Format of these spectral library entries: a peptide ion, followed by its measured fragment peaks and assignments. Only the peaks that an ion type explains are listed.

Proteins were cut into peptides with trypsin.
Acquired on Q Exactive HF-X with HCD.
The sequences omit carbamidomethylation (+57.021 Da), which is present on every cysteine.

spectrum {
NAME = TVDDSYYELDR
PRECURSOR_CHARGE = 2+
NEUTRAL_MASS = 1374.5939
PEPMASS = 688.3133
mass/charge, Rel. Int., Ion
136.08, 14, imm Y
173.13, 100, a2
175.12, 14, y1
201.13, 24, b2
290.15, 2, y2
316.15, 4, b3
318.10, 2, DDS internal
403.23, 4, y3
532.28, 6, y4
695.34, 15, y5
858.41, 9, y6
945.44, 13, y7
1060.47, 12, y8
1157.49, 4, y9-H2O
1175.50, 55, y9
}
Estimated confidence: confident